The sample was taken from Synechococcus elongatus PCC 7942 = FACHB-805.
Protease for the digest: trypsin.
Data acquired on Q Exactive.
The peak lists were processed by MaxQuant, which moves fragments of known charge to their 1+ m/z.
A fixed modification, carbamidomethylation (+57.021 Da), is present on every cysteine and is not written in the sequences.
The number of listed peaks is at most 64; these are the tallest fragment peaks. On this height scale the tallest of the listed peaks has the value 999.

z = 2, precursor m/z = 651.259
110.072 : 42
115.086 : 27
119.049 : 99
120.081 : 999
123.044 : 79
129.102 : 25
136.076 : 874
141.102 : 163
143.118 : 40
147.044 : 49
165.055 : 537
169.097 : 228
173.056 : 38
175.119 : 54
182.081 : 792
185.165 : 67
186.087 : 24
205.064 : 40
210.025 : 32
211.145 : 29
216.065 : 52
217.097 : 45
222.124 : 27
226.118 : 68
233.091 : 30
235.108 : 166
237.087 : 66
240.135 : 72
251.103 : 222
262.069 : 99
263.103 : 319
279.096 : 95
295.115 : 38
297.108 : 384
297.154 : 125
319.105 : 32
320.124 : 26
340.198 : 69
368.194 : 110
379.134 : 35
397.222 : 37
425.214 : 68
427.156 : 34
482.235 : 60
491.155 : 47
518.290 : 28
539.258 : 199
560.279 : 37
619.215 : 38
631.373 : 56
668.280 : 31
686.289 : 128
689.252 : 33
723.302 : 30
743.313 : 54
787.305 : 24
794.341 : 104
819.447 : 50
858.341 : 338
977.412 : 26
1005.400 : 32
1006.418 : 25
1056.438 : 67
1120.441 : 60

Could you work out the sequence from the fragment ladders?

A precursor at m/z 651.259 with charge 2+ means a neutral mass of 1300.503 Da.

b-ion series, N-terminus onward, starting at 1.007 (a proton):
b2 169.097: +168.090 = a mass that would fit A + P
b3 240.135: +71.038 = A
b4 297.154: +57.019 = G
b5 368.194: +71.040 = A
b6 425.214: +57.020 = G
b7 482.235: +57.021 = G
b8 539.258: +57.023 = G
b9 686.289: +147.031 = M(+15.99)
b10 743.313: +57.024 = G
b11 858.341: +115.028 = D
b12 1005.400: +147.059 = F
b13 1120.441: +115.041 = D
Interval from the last b ion to the full peptide (MH+ less H2O): 163.06 = Y

Result: (168.090 Da)AGAGGGM[Oxidation]GDFDY, incomplete where a mass is shown.

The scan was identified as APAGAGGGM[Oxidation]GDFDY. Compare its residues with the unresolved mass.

Gap 168.090 -> AP (168.090)
Whole peptide: calculated 1300.503 Da, measured 1300.503.

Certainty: 0.99
Interpreted peaks:
F immonium 120.081
Y immonium 136.076
a2 141.102
b2 169.097
int. GD 173.056
y1 182.081
int. GAG 186.087
int. GM[Oxidation] 205.064
b3-H2O 222.124
int. PAG 226.118
int. DF-CO 235.108
b3 240.135
int. DF 263.103
y2-H2O 279.096
y2 297.108
b4 297.154
int. GGGM[Oxidation] 319.105
int. GDF 320.124
a5 340.198
b5 368.194
a6 397.222
b6 425.214
b7 482.235
b8 539.258
b9-H2O 668.280
b9 686.289
b10 743.313
b11-CH4SO 794.341
b11 858.341
a12 977.412
b12 1005.400
b13-CH4SO 1056.438
b13 1120.441